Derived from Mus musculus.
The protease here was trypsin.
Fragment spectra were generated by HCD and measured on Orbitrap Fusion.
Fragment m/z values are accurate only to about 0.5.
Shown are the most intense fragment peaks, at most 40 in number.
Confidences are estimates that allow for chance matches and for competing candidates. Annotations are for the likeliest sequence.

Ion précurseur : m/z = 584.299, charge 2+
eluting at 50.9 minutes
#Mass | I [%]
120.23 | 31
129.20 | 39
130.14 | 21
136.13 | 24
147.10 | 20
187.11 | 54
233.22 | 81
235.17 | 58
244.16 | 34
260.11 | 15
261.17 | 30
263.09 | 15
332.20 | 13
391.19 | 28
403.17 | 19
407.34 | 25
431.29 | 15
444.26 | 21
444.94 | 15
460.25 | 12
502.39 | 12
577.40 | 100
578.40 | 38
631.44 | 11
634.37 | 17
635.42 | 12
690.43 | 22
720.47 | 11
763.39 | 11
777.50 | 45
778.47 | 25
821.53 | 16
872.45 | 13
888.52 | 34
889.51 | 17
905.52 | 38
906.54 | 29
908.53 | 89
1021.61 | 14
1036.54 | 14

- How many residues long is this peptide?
  A total of 10 residues.

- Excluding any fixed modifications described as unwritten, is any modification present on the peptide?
  No, none to report.

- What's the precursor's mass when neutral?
  A neutral mass of 1166.583 Da follows from (m/z − 1.00728) × 2.

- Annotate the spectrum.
  y1 +K: 147.10
y5: 577.40
y6 +I: 690.43
y7 +S: 777.50
y8 +Q: 905.52
y9 +M: 1036.54
b2 +MM: 263.09
b3 +Q: 391.19
b9: 1021.61
y1-H2O: 129.20
y8-NH3: 888.52
y8-H2O 2+: 444.26
b4-H2O: 460.25
a2: 235.17
immonium F: 120.23
y5 13C: 578.40
y7 13C: 778.47
y8-NH3 13C: 889.51
y8 13C: 906.54

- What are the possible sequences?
  * MMQSIPSFVK, 99%

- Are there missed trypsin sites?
  None present.

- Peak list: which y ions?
  y1, y5, y6, y7, y8 and y9.

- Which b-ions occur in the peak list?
  b2, b3 and b9.

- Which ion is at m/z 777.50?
  m/z 777.50 represents y7, namely the last 7 residues (SIPSFVK), charge 1+.